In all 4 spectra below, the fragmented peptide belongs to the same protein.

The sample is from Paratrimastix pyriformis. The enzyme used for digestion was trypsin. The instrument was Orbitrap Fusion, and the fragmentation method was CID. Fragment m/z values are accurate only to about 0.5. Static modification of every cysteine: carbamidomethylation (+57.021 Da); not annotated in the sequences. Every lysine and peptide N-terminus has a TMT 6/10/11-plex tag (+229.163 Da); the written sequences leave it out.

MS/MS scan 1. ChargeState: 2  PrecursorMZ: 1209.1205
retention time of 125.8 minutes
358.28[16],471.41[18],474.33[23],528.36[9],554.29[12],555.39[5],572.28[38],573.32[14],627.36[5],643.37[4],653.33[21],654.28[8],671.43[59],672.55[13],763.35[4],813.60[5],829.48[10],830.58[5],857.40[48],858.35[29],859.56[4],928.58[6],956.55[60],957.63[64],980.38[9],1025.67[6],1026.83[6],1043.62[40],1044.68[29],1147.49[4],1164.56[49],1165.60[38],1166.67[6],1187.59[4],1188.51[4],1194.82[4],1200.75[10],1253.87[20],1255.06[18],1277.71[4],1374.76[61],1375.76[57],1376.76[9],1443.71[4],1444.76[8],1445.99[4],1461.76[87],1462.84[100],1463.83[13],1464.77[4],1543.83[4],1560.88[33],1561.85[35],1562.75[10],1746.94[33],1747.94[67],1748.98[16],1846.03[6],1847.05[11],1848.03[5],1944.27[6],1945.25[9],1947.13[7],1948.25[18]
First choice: QLTVWVSPLPSGCSSDEVAR
Certainty: 99%
Fragment matches:
1461.76 → y14
1374.76 → y13
956.55 → b6
671.43 → b4
1375.76 → y13 M+1
1164.56 → y11
857.40 → b5
1043.62 → b7
572.28 → b3
1165.60 → y11 M+1
1561.85 → y15 M+1
1746.94 → y16
1560.88 → y15
858.35 → b5 M+1
1044.68 → b7 M+1
474.33 → y4
653.33 → b4-H2O
1253.87 → b9
1255.06 → b9 M+1
471.41 → b2
358.28 → b1
573.32 → b3 M+1
672.55 → b4 M+1
554.29 → b3-H2O
829.48 → a5
980.38 → y9
654.28 → b4-H2O M+1
1444.76 → y14-NH3
1947.13 → y18
1025.67 → b7-H2O
928.58 → a6
1944.27 → b16
1846.03 → y17
1443.71 → y14-H2O
1147.49 → y11-NH3
643.37 → a4
1543.83 → y15-NH3
763.35 → y7
1277.71 → y12

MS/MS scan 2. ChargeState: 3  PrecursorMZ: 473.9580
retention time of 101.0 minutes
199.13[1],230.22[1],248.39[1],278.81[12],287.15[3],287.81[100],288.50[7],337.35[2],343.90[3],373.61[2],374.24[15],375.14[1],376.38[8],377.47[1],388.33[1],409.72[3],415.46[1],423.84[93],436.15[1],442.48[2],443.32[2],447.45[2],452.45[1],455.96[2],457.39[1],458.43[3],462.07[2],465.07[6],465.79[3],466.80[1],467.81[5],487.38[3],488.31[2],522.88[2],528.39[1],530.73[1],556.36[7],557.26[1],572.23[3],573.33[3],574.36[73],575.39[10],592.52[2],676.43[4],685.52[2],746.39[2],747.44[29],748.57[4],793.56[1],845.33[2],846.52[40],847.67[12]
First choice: FLGEAVPTK
Certainty: 99%
Fragment matches:
287.81 → y3²⁺
423.84 → b6²⁺
574.36 → y3
846.52 → b6
747.44 → b5
374.24 → b5²⁺
278.81 → y3-H2O²⁺
847.67 → b6 M+1
575.39 → y3 M+1
376.38 → y1
556.36 → y3-H2O
748.57 → b5 M+1
676.43 → b4
465.79 → y7²⁺
337.35 → y4²⁺
377.47 → y1 M+1
557.26 → y3-H2O M+1

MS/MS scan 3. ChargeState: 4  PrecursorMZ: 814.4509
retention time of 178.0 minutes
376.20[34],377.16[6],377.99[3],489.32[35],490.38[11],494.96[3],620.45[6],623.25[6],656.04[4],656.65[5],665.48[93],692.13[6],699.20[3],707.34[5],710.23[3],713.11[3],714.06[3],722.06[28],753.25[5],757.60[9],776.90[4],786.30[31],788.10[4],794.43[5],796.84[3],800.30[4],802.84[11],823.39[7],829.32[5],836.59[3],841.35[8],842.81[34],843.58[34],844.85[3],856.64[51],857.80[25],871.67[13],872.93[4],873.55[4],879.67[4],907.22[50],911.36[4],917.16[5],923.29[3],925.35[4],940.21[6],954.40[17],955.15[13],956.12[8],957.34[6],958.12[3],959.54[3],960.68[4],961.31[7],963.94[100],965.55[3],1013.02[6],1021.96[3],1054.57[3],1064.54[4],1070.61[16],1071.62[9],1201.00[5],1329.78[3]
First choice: FIGPLVPM[Oxidation]LDENLGALPPAVEESMLK
Certainty: 99%
Fragment matches:
963.94 → y16²⁺ or b16²⁺
665.48 → y10²⁺
856.64 → b6
907.22 → b15²⁺
489.32 → y2
842.81 → y14²⁺ or b13²⁺
376.20 → y1
786.30 → y13²⁺
722.06 → y11²⁺
857.80 → b6 M+1
871.67 → b14²⁺
757.60 → b5 or y12²⁺
620.45 → y3
707.34 → y4
1064.54 → y7
1329.78 → y10
836.59 → y5
965.55 → y6

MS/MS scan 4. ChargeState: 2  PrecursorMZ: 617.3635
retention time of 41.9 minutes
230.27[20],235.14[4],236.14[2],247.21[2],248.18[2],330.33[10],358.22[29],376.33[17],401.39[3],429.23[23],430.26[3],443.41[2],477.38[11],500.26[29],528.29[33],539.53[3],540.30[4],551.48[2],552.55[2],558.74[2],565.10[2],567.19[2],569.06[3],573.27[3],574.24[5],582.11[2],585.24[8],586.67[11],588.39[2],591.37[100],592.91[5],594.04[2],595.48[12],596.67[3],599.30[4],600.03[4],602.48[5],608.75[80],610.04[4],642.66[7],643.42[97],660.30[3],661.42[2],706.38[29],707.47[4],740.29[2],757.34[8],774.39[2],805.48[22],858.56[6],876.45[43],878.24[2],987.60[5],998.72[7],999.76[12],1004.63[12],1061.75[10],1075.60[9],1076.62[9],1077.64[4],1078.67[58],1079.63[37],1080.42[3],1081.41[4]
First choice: QAVDNTK
Certainty: 99%
Fragment matches:
591.37 → y3
643.42 → b4
608.75 → parent-H2O²⁺
876.45 → y6
528.29 → b3
706.38 → y4
500.26 → a3
358.22 → b1
429.23 → b2
805.48 → y5
376.33 → y1
477.38 → y2
330.33 → a1
757.34 → b5
574.24 → y3-NH3
707.47 → y4 M+1
401.39 → a2
573.27 → y3-H2O
430.26 → b2 M+1
740.29 → b5-NH3

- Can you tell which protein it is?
  Ubiquitinconjugating enzyme subfamily protein (PAPYR_6789, A0ABQ8UK41).

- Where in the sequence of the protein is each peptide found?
  QAVDNTK (161-167), FIGPLVPMLDENLGALPPAVEESMLK (458-483), FLGEAVPTK (500-508), QLTVWVSPLPSGCSSDEVAR (1344-1363).

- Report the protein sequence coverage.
  They account for 62 of the protein's 1479 residues (4%).